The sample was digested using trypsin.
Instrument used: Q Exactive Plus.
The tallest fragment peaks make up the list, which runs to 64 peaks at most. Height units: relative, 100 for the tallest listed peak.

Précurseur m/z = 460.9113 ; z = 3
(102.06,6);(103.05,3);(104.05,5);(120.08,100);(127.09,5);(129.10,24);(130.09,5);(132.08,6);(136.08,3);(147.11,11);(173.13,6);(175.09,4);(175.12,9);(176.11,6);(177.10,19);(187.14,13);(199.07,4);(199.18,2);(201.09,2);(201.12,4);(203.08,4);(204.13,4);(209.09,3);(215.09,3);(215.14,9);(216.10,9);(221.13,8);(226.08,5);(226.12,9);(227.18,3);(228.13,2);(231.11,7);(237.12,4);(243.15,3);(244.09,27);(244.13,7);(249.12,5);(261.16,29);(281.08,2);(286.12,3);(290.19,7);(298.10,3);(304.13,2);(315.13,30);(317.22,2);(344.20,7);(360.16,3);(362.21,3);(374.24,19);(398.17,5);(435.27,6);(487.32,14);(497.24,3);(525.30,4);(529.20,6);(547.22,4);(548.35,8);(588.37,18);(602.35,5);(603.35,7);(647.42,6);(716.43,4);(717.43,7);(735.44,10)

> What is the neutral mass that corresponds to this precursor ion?
1379.712 Da, obtained as 3 × (m/z − 1.00728).

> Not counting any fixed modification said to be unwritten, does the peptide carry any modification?
Nope.

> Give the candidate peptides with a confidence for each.
NEAMTVFTLLNK (firm, 99%)

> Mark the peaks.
{"102.06": "immonium E", "104.05": "immonium M", "120.08": "immonium F", "129.10": "y1-H2O", "130.09": "y1-NH3", "147.11": "y1", "173.13": "int. TV-CO", "175.09": "int. AM-CO", "187.14": "int. TL-CO", "199.18": "int. LL-CO", "201.09": "int. EA", "201.12": "int. TV", "203.08": "int. AM", "215.14": "int. TL", "216.10": "a2", "221.13": "int. FT-CO", "226.08": "b2-H2O", "227.18": "int. LL", "228.13": "int. LN", "231.11": "int. FT-H2O", "243.15": "y2-H2O", "244.09": "b2", "244.13": "y2-NH3", "249.12": "int. FT", "261.16": "y2", "286.12": "int. AMT-H2O", "298.10": "b3-NH3", "304.13": "int. AMT", "315.13": "b3", "344.20": "int. FTL-H2O", "362.21": "int. FTL", "374.24": "y3", "487.32": "y4", "529.20": "b5-H2O", "547.22": "b5", "588.37": "y5", "717.43": "y6-H2O", "735.44": "y6"}